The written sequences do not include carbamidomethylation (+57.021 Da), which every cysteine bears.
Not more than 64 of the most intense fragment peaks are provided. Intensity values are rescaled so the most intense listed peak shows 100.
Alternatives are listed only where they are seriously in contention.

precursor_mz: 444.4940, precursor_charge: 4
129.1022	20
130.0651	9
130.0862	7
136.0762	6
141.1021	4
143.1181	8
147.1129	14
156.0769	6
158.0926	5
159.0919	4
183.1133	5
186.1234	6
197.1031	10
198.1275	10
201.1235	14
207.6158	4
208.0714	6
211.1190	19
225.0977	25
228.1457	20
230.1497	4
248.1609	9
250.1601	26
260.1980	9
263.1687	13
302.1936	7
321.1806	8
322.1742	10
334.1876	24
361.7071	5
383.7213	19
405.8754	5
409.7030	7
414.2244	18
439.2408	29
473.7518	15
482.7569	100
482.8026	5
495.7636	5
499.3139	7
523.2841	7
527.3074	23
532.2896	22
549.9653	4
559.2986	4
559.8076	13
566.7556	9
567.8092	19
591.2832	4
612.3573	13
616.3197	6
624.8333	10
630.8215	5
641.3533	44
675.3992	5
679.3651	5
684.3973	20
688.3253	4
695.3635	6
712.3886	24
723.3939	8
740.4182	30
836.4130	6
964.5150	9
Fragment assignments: y1-H2O (129.1022), y1-NH3 (130.0862), y1 (147.1129), immonium W (159.0919), int SH-CO (197.1031), b3++ (207.6158), b2-NH3 (211.1190), int SH (225.0977), b2 (228.1457), y2-H2O (230.1497), y2 (248.1609), b5++ (321.1806), y8+++ (322.1742), y6-H2O++ (361.7071), b3 (414.2244), y7++ (439.2408), y8-H2O++ (473.7518), y8++ (482.7569), a4 (499.3139), y9-H2O++ (523.2841), b4 (527.3074), y9++ (532.2896), y10-NH3++ (559.2986), y10++ (567.8092), y5 (612.3573), y11-NH3++ (616.3197), y11++ (624.8333), b5 (641.3533), a6 (684.3973), b6-NH3 (695.3635), b6 (712.3886), y6-NH3 (723.3939), y6 (740.4182), y8 (964.5150)
Potential peptides:
1. ARWLNAVSHQARHTK	99%
Chemical formula: C77H123N29O20 | Calculated mass: 1773.9499 Da | Precursor error: -1.7 ppm | Protein: Nuclear pore complex protein (LOC113505821, A0A7E5WVA0) | Observed mass: 1773.947 Da | Residues whose order the peaks leave open: A1-R2, A11-H13

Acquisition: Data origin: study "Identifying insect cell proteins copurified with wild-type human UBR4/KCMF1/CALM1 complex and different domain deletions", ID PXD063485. Sample from Trichoplusia ni. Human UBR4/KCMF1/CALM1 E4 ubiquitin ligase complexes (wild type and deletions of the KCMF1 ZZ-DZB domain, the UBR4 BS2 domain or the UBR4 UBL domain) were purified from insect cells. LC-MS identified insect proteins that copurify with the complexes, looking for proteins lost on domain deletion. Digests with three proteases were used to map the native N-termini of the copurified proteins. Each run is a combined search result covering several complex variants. The sample: strain: High Five cells; material: purified recombinant human UBR4/KCMF1/CALM1 complex with copurified insect proteins; extract: HisTrap affinity and size-exclusion purification. Digest: trypsin. Data were collected with HCD fragmentation on Orbitrap Exploris 480.